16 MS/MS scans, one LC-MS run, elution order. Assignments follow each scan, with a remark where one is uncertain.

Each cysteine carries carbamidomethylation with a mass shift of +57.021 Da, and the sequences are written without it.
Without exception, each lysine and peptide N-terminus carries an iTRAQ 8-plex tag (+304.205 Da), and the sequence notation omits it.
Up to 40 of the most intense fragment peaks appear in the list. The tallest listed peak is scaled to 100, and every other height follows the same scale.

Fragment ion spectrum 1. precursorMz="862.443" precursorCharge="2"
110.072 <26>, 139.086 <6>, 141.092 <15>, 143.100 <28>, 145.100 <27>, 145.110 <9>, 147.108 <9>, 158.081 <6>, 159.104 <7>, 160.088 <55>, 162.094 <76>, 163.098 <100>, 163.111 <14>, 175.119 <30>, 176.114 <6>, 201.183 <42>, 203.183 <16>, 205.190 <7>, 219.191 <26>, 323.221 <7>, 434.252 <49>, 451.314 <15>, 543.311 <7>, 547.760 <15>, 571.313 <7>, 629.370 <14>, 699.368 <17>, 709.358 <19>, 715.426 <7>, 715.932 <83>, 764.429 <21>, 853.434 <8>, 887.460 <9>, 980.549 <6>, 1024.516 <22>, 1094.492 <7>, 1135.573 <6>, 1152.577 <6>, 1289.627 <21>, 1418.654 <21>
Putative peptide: EHQHEEIQNVR picked at isotope +1
Posterior probability: 99%
Species: Homo sapiens
Fragment assignments:
175.12  y1
629.37  y5
887.46  y7
1024.52  y8
1152.58  y9
1289.63  y10
434.25  b1
571.31  b2
699.37  b3
547.76  b6²⁺
543.31  a2
853.43  p-NH3²⁺
110.07  Imm-H

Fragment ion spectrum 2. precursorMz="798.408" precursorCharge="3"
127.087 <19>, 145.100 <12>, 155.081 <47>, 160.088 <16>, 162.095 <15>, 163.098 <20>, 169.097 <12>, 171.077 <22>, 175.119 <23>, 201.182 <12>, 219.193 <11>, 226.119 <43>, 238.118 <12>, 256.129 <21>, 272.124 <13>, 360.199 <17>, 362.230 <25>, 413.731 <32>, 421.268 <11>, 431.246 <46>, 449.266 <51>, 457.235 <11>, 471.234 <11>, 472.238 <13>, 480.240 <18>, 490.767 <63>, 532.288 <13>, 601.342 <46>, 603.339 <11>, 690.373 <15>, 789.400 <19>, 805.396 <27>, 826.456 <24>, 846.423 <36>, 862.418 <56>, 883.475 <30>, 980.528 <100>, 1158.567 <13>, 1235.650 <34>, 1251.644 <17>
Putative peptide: GSP[Oxidation]GADGPAGAPGTPGPQGIAGQR
Posterior probability: 55%
Fragment assignments:
175.12  y1
360.20  y3
601.34  y6
826.46  y8
413.73  y8²⁺
883.48  y9
980.53  y10
490.77  y10²⁺
1235.65  y13
362.23  b1
449.27  b2
690.37  b5
805.40  b6
862.42  b7
1158.57  b11
532.29  y11-H2O²⁺
421.27  a2
127.09  internal GP-CO
155.08  internal GP
169.10  internal PA
171.08  internal P[Oxidation]G
226.12  internal PQ
238.12  internal PGT-H2O
256.13  internal PGT

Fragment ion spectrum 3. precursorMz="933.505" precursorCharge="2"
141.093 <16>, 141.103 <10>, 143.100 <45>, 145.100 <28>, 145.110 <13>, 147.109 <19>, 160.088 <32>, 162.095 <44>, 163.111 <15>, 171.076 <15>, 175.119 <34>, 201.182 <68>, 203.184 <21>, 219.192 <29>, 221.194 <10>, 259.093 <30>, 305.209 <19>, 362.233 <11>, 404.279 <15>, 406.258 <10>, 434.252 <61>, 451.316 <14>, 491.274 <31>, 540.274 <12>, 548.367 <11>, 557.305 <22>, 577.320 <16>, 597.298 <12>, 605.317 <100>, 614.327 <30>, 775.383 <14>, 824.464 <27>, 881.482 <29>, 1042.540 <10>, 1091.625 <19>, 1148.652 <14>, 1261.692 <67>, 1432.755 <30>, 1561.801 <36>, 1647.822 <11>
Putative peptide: EGNP[Oxidation]GPLGPIGP[Oxidation]P[Oxidation]GVR
Posterior probability: 75%
Fragment assignments:
175.12  y1
557.31  y5
614.33  y6
824.46  y8
881.48  y9
1091.63  y11
1148.65  y12
1261.69  y13
1432.76  y15
434.25  b1
491.27  b2
605.32  b3
775.38  b5
1042.54  b8
540.27  y5-NH3
597.30  y6-NH3
406.26  a1
577.32  a3
171.08  internal P[Oxidation]G

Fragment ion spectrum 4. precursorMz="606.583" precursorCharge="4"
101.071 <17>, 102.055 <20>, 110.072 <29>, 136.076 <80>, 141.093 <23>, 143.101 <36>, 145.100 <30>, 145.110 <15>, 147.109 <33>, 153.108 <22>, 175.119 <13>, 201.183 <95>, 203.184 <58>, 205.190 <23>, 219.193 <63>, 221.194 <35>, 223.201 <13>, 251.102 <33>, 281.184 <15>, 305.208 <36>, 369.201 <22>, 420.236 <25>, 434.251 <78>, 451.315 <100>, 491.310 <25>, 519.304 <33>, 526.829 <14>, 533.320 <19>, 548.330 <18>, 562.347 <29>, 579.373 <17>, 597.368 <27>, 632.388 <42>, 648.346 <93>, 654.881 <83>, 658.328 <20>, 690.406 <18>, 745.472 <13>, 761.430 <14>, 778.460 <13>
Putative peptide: EVDLKDYEDQQK picked at isotope +1
Posterior probability: 98%
Species: Homo sapiens
Fragment assignments:
451.32  y1
579.37  y2
434.25  b1
533.32  b2
648.35  b3
761.43  b4
597.37  b5²⁺
654.88  b6²⁺
562.35  y2-NH3
690.41  y3-NH3
101.07  Imm-Q
102.06  Imm-E
136.08  Imm-Y
305.21  tag ion

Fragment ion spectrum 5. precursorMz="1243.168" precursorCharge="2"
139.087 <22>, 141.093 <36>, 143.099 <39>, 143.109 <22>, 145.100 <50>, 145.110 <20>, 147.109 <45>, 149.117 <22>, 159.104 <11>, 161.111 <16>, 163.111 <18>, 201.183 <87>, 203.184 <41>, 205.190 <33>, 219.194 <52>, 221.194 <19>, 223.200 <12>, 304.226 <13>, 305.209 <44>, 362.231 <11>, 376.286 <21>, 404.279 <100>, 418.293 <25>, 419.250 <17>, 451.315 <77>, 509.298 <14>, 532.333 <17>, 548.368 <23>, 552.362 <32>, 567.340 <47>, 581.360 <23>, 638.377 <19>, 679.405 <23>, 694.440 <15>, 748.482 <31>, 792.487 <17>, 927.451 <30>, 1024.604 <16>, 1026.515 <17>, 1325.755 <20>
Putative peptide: VYACEVTHQGLSSPVTK picked at isotope +1
Posterior probability: 95%
Fragment assignments:
451.32  y1
552.36  y2
748.48  y4
404.28  b1
567.34  b2
638.38  b3
927.45  b5
1026.52  b6
376.29  a1
305.21  tag ion

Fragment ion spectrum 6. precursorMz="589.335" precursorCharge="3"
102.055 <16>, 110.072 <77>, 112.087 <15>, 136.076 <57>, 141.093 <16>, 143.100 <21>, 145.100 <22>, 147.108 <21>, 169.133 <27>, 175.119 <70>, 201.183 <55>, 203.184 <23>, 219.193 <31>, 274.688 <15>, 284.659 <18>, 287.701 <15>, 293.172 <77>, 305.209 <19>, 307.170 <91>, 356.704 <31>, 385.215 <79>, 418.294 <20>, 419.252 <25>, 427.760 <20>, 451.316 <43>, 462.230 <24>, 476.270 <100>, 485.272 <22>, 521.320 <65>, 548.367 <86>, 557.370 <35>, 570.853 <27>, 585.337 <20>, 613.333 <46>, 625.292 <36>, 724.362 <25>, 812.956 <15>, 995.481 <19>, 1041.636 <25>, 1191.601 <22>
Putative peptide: LRPVAAEVYGTER picked at isotope +1
Posterior probability: 99%
Species: Homo sapiens
Fragment assignments:
175.12  y1
462.23  y4
625.29  y5
724.36  y6
995.48  y9
1191.60  y11
418.29  b1
287.70  b2²⁺
1041.64  b7
521.32  b7²⁺
570.85  b8²⁺
557.37  b2-NH3
102.06  Imm-E
112.09  Imm-R-NH3
136.08  Imm-Y

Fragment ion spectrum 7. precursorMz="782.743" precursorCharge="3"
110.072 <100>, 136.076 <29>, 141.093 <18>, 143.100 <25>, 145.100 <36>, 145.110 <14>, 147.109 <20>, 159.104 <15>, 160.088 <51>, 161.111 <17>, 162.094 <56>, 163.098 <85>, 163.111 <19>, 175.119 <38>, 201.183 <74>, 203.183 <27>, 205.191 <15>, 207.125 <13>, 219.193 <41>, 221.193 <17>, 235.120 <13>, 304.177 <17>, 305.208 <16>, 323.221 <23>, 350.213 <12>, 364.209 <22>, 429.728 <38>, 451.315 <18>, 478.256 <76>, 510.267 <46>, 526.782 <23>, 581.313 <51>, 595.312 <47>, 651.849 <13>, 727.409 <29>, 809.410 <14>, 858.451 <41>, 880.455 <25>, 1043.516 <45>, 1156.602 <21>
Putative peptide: RHEMPPHIYAIADTAYR picked at isotope +1
Posterior probability: 99%
Species: Homo sapiens
Fragment assignments:
175.12  y1
510.27  y4
809.41  y7
880.46  y8
1043.52  y9
1156.60  y10
727.41  b3
364.21  b3²⁺
858.45  b4
429.73  b4²⁺
478.26  b5²⁺
526.78  b6²⁺
595.31  b7²⁺
651.85  b8²⁺
110.07  Imm-H
136.08  Imm-Y
305.21  tag ion

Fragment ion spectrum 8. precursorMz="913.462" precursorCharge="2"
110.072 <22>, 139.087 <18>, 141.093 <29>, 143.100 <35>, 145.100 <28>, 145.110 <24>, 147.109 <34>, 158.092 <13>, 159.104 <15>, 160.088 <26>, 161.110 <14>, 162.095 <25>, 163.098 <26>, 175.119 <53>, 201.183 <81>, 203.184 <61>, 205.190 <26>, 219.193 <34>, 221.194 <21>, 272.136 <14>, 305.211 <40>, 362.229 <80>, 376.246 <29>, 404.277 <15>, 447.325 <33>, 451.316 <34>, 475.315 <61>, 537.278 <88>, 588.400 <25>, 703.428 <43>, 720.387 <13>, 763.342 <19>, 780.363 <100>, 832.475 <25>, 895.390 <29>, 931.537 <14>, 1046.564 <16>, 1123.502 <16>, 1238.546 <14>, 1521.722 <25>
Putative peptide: GLIDEVN[Deamidated]QDFTNR
Posterior probability: 99%
Species: Homo sapiens
Fragment assignments:
175.12  y1
537.28  y4
780.36  y6
895.39  y7
1123.50  y9
362.23  b1
475.32  b2
588.40  b3
703.43  b4
832.48  b5
931.54  b6
1046.56  b7
158.09  y1-NH3
272.14  y2-NH3
763.34  y6-NH3
447.33  a2
305.21  tag ion

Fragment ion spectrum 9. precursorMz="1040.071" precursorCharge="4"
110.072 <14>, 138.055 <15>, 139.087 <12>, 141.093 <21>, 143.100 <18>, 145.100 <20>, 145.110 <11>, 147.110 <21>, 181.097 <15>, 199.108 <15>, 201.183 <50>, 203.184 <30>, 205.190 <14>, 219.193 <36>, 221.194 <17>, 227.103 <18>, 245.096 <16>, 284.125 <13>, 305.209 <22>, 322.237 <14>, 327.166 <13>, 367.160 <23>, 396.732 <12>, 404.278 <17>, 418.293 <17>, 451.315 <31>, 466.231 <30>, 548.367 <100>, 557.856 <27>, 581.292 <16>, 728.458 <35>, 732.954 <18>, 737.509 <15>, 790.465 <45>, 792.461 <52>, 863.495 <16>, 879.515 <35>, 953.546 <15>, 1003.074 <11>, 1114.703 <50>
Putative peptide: KYTLPPGVDPTQVSSSLSPEGTLTVEAPM[Oxidation]PK picked at isotope +2
Posterior probability: 60%
Next best: KYTLPPGVDPTQVSSSLSPEGTLTVEAP[Oxidation]MPK picked at isotope +2, probability 30%
Species: Homo sapiens
Fragment assignments, taking the likeliest candidate:
451.32  y1
548.37  y2
792.46  y4
396.73  y4²⁺
863.50  y5
737.51  b1
1114.70  b4
557.86  b4²⁺
732.95  b8²⁺
790.47  b9²⁺
953.55  b12²⁺
1003.07  b13²⁺
728.46  y4-CH4SO
181.10  internal PT-H2O
199.11  internal PT
227.10  internal PE
245.10  internal PM[Oxidation]
284.13  internal PEG
327.17  internal PTQ
466.23  internal PPGVD
305.21  tag ion

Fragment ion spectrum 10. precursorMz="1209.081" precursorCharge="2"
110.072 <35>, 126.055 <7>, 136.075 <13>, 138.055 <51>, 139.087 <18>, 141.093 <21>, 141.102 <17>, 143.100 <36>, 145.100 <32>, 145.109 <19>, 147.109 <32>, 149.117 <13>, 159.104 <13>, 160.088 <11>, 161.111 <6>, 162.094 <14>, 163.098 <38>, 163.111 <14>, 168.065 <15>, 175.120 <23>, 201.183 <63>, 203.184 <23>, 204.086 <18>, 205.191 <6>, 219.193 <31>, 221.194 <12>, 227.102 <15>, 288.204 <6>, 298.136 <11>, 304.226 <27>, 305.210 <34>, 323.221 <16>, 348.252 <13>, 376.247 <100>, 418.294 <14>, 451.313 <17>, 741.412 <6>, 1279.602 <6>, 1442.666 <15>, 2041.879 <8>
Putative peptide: APEAWDYGQGFVNEEMIR picked at isotope +1
Posterior probability: 80%
Fragment assignments:
175.12  y1
288.20  y2
1279.60  y11
1442.67  y12
376.25  b1
348.25  a1
298.14  internal PEA
136.08  Imm-Y
305.21  tag ion

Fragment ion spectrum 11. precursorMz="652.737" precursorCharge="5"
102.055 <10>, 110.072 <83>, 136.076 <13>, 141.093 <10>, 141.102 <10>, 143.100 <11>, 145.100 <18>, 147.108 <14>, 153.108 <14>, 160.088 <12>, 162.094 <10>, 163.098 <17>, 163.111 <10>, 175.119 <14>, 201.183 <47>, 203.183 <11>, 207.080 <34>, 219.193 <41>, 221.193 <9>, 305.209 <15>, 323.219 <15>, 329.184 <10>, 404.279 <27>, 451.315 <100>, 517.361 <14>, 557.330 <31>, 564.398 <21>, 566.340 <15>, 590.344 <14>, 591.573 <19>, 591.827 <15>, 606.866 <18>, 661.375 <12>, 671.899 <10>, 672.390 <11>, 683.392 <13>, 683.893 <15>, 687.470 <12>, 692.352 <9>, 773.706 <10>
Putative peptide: LVRPEVDVMCTAFHDNEETFLK picked at isotope +1
Posterior probability: 35%
Next best: LVRPEVDVMCTAFHDN[Deamidated]EETFLK, probability 35%
Fragment assignments, taking the likeliest candidate:
451.32  y1
564.40  y2
517.36  b2
557.33  b7²⁺
606.87  b8²⁺
672.39  b9²⁺
692.35  b15³⁺
102.06  Imm-E
110.07  Imm-H
305.21  tag ion

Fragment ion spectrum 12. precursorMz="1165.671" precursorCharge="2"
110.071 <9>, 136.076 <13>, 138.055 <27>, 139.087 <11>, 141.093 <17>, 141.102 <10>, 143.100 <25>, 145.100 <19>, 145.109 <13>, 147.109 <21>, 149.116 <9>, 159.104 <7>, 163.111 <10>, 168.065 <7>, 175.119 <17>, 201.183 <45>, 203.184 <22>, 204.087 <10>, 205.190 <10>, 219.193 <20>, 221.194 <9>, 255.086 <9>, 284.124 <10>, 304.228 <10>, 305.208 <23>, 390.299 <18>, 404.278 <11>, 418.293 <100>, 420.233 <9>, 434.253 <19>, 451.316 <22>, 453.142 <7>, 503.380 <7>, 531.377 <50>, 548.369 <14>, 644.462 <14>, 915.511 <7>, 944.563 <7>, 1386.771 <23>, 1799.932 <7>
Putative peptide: LIIGQN[Deamidated]GILSTPAVSCIIR
Posterior probability: 85%
Species: Homo sapiens
Fragment assignments:
175.12  y1
915.51  y8
1386.77  y13
418.29  b1
531.38  b2
644.46  b3
944.56  b6
390.30  a1
503.38  a2

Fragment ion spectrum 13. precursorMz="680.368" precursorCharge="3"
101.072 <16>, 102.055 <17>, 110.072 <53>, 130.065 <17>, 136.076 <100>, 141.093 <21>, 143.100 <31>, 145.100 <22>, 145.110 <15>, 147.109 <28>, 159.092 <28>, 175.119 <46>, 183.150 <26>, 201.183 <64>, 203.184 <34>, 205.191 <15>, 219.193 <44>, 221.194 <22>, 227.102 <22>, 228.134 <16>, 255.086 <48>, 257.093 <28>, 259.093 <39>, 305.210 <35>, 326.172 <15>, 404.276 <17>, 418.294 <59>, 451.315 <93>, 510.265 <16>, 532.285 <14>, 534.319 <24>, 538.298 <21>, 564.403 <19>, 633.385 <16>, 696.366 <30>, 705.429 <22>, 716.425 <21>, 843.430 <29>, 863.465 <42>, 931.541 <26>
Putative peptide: TQVTFFFPLDLSYR picked at isotope +1
Posterior probability: 70%
Fragment assignments:
175.12  y1
538.30  y4
863.47  y7
534.32  b2
633.39  b3
716.43  b4-H2O
326.17  internal PLD
101.07  Imm-Q
136.08  Imm-Y

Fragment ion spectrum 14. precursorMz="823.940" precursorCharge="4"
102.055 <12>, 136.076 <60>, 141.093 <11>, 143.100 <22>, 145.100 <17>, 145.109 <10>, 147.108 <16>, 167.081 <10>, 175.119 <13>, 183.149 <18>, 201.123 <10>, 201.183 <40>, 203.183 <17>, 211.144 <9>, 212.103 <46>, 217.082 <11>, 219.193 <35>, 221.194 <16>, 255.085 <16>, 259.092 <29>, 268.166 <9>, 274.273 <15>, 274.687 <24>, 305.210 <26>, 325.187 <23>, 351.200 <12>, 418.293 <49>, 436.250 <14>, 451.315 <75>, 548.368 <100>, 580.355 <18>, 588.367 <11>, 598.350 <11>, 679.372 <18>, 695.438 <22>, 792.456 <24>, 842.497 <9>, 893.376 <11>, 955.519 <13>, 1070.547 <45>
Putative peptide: ITCIYDPLGTISEEDLPNLFFPK picked at isotope +2
Posterior probability: 80%
Next best: ITCIYDPLGTISEEDLPN[Deamidated]LFFPK picked at isotope +1, probability 10%
Species: Homo sapiens
Fragment assignments, taking the likeliest candidate:
451.32  y1
548.37  y2
274.69  y2²⁺
695.44  y3
842.50  y4
418.29  b1
679.37  b3
792.46  b4
955.52  b5
1070.55  b6
183.15  internal PL-CO
201.12  internal IS
211.14  internal PL
212.10  internal PN
217.08  internal SE
259.09  internal EE
268.17  internal PLG
325.19  internal LPN
102.06  Imm-E
136.08  Imm-Y
305.21  tag ion

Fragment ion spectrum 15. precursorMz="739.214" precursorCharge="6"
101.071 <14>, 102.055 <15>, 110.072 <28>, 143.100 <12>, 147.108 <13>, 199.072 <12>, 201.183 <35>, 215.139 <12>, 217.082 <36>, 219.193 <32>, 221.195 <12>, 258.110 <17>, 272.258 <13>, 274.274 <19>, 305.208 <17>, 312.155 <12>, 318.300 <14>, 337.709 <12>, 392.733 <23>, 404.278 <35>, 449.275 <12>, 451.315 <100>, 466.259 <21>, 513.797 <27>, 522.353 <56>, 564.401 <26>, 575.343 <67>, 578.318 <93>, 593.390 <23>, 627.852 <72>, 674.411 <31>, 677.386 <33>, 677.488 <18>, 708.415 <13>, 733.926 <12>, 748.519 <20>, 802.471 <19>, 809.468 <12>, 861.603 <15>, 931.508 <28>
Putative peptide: VGNVQELSELSEQVLETLHDAMHETLCPGVTDAAK picked at isotope +1
Posterior probability: 90%
Species: Homo sapiens
Fragment assignments:
451.32  y1
522.35  y2
593.39  y3
708.42  y4
809.47  y5
404.28  b1
575.34  b3
674.41  b4
802.47  b5
931.51  b6
101.07  Imm-Q
102.06  Imm-E
110.07  Imm-H
305.21  tag ion

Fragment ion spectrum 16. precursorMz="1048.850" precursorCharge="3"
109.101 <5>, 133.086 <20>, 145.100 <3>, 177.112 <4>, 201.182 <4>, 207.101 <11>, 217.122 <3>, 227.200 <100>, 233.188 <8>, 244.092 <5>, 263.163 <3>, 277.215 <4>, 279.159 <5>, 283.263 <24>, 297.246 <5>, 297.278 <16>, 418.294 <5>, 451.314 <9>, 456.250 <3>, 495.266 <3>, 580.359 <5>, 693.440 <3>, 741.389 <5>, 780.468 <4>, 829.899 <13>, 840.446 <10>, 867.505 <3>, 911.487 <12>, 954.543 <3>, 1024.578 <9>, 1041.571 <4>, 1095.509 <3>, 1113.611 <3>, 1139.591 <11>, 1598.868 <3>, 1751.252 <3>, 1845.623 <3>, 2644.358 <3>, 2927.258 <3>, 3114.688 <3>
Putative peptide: unidentified

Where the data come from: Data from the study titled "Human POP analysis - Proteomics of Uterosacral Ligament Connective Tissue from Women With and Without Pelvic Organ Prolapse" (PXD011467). Sample origin: Homo sapiens. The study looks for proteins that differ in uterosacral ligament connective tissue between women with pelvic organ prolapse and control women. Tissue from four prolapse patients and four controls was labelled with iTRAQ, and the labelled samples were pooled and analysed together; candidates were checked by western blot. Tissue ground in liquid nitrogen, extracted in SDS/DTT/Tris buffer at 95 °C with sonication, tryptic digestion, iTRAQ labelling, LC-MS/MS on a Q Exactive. The sample was digested using trypsin. These spectra were measured on Q Exactive.